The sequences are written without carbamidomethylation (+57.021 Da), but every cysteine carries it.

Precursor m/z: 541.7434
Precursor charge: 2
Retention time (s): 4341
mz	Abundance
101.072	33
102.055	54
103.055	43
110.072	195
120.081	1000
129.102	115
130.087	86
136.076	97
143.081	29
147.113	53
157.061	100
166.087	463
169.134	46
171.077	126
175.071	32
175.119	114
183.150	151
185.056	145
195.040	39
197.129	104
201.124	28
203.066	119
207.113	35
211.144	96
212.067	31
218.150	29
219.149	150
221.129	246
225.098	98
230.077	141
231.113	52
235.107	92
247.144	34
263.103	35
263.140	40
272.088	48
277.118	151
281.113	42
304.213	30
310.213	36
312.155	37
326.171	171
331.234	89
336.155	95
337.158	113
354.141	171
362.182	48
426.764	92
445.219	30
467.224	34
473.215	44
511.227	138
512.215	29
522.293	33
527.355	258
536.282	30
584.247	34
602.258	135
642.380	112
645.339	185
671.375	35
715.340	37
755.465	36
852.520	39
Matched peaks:
y1: 166.087
y2: 281.113
b3: 336.155
b4: 473.215
b5: 602.258
b6: 715.340
y2-H2O: 263.103
b2-H2O: 231.113
b5-H2O: 584.247
a2: 221.129
a4: 445.219
int(SHE): 354.141
int(SHEL): 467.224
immonium E: 102.055
immonium H: 110.072
immonium F: 120.081
Sequence: TFSHELSDF
Confidence: confident
Runners-up: none
Modified residues: none
Formula: C49H67N11O17
Monoisotopic mass: 1081.4716 Da
From protein: Protein disulfide-isomerase A3 (PDIA3, P30101)
Peptide ends: one end was not made by the enzyme
Order not shown by the fragments: T1-S3

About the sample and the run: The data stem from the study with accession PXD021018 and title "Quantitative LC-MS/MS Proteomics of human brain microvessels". Sample origin: Homo sapiens. Recorded for this sample: material: brain microvessels; extract: tryptic peptides (FASP). Proteolysis was carried out with trypsin. Run on Q Exactive HF, fragmented with HCD.